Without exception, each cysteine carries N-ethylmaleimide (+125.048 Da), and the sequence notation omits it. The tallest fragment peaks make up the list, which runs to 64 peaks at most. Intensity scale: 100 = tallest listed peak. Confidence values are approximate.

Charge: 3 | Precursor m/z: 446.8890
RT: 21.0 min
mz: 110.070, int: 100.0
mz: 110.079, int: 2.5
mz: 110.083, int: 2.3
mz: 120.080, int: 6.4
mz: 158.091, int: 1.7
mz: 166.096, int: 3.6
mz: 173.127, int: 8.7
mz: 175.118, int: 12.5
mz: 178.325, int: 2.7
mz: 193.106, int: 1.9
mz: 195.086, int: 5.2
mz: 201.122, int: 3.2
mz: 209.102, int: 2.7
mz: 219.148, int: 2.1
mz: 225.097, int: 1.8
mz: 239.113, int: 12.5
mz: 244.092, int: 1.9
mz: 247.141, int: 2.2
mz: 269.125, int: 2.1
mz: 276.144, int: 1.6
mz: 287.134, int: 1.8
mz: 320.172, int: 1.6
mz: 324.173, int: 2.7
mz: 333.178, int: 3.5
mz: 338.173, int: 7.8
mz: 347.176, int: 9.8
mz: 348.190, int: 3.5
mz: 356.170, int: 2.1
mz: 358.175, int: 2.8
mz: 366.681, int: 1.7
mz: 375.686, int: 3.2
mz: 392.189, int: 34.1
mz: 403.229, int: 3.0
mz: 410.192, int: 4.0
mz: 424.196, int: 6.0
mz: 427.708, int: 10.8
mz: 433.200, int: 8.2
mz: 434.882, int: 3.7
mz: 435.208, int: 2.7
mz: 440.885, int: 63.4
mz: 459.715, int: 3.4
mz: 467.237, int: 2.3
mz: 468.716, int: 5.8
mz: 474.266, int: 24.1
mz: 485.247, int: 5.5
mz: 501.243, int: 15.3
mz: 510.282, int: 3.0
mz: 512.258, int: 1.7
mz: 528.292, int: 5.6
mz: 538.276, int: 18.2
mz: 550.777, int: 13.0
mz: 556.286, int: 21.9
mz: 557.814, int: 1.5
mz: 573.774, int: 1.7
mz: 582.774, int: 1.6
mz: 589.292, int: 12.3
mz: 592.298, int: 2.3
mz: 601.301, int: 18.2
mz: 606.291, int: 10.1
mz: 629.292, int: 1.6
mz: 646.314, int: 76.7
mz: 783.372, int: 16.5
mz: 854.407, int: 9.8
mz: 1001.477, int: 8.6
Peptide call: HTVFAHGDAVER
Assignment confidence: 99%
Lower-ranked matches: n/a
Monoisotopic mass: 1337.6476 Da
Precursor error: -1.8 ppm
Explained intensity: 91%
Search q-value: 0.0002
Protein match: BY PROTMAP: gi|472586806|gb|EMS24325.1| single-strand binding protein [Rhodosporidium toruloides NP11] gi|647398218|emb|CDR41908.1| RHTO0S06e07712g1_1 [Rhodosporidium toruloides] (FGENESH: predicted gene_3.489, A0A0K3CC30)
Location: 77-88
Protein's organism: Rhodotorula toruloides
Precursor neutral mass: 1337.645 Da
Residues the ladder does not order: V10-E11
Peak identities: 110.07 [imm. H], 646.31 [y6], 440.89 [p-H2O+++], 392.19 [y7++], 474.27 [y4], 556.29 [b5], 601.30 [y11++], 538.28 [b5-H2O], 783.37 [y7], 501.24 [y9++], 550.78 [y10++], 175.12 [y1], 239.11 [b2], 589.29 [y5], 427.71 [y8++], 854.41 [y8], 347.18 [b6++], 173.13 [TV-CO internal], 1001.48 [y9], 433.20 [b8++], 338.17 [b6-H2O++], 120.08 [imm. F], 424.20 [b8-H2O++], 468.72 [b9++], 528.29 [a5], 485.25 [b4], 195.09 [HG internal], 348.19 [TVF internal], 459.72 [b9-H2O++], 201.12 [TV internal], 375.69 [b7++], 403.23 [y3], 209.10 [AH internal], 467.24 [b4-H2O], 592.30 [y11-H2O++], 247.14 [VF internal], 219.15 [VF-CO internal], 356.17 [FAH internal], 244.09 [GDA internal], 287.13 [y2-NH3], 158.09 [y1-NH3], 573.77 [b11-H2O++], 366.68 [b7-H2O++], 320.17 [b3-H2O], 629.29 [y6-NH3], 582.77 [b11++]

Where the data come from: The study covers Yarrowia lipolytica and Rhodotorula toruloides. Sample details: strain: IFO0880; material: cells; method: label-free data-dependent acquisition, Orbitrap Fusion Lumos. Digest: trypsin. Tandem mass spectra were obtained by HCD.